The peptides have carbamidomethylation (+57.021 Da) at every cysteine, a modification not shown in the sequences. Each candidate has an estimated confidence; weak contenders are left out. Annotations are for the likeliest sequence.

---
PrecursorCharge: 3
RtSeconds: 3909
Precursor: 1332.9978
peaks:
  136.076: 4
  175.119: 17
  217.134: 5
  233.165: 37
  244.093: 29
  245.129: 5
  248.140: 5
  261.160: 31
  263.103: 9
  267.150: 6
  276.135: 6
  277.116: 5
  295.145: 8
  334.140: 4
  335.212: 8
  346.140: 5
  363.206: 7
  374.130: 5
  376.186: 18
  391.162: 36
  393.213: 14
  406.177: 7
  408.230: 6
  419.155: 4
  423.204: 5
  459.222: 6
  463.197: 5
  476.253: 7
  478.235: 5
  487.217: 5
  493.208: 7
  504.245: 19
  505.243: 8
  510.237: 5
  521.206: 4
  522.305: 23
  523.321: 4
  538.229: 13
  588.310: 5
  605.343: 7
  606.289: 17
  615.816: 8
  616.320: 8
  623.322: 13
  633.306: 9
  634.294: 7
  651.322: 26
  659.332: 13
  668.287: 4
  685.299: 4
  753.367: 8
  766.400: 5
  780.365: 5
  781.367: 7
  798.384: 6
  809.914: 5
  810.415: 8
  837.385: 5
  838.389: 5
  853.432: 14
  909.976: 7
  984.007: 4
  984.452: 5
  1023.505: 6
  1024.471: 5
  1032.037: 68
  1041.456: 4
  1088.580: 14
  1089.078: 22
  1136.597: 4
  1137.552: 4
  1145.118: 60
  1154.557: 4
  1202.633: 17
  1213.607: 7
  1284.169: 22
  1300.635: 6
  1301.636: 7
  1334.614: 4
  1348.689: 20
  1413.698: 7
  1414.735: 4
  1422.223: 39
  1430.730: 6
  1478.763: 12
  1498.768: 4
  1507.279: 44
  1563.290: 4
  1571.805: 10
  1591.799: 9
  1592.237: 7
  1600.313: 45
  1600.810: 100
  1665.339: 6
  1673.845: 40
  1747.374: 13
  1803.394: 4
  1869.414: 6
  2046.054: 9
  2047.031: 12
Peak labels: 175.119 is y1 +R; 522.305 is y4 +SLF; 615.816 is y9^2; 659.332 is y10^2 +S; 1430.730 is y11 +I; 766.400 is y12^2 +T; 809.914 is y13^2 +S; 853.432 is y14^2 +S; 909.976 is y15^2 +L; 1032.037 is y17^2 +PF; 1088.580 is y18^2 +L; 1145.118 is y19^2 +L; 1202.633 is y20^2 +D; 1284.169 is y21^2 +Y; 1348.689 is y22^2 +E; 1422.223 is y23^2 +F; 1478.763 is y24^2 +L; 1507.279 is y25^2 +G; 1571.805 is y26^2 +E; 1600.313 is y27^2 +G; 1747.374 is y29^2 +FF; 261.160 is b2 +LF; 376.186 is b3 +D; 504.245 is b4 +Q; 651.322 is b5 +F; 798.384 is b6 +F; 984.452 is b8 +GE; 1154.557 is b10 +GL; 1301.636 is b11 +F; 1673.845 is b28^2; 1213.607 is y9-NH3; 1300.635 is y10-NH3; 1600.810 is y13-H2O; 2046.054 is y17-NH3; 1136.597 is y19-NH3^2; 1498.768 is y25-NH3^2; 1563.290 is y26-NH3^2; 1591.799 is y27-NH3^2; 487.217 is b4-NH3; 633.306 is b5-H2O; 634.294 is b5-NH3; 780.365 is b6-H2O; 781.367 is b6-NH3; 837.385 is b7-H2O; 838.389 is b7-NH3; 233.165 is a2; 476.253 is a4; 623.322 is a5; 217.134 is internal PF-CO; 244.093 is internal DQ; 245.129 is internal PF; 248.140 is internal QF-CO; 263.103 is internal FD; 267.150 is internal FF-CO; 276.135 is internal QF; 277.116 is internal FE; 295.145 is internal FF; 334.140 is internal FGE; 391.162 is internal FDQ; 423.204 is internal QFF; 538.229 is internal FDQF; 136.076 is imm(Y); 616.320 is y9^2 13C; 810.415 is y13^2 13C; 1089.078 is y18^2 13C
Top hit: LFDQFFGEGLFEYDLLPFLSSTISPYYRQ[Deamidated]SLFR [0.95]
Modifications: deamidation on Q29 | Formula: C193H270N40O53 | Calculated mass: 3995.9662 Da | Mass error: +1.3 ppm | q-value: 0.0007 | Taxon: Homo sapiens | Precursor neutral mass: 3995.972 Da | Stretches of unproven order: L1-F2, P17-F18, P25-R28, S30-F32

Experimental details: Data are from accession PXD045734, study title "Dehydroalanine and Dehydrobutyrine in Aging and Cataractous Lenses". Sample species: Homo sapiens. Conditions of this sample: material: lens fiber cells; extract: urea-soluble fraction. Enzymatic digestion was performed using trypsin. The mass spectrometer used was Q Exactive, with HCD as the fragmentation method.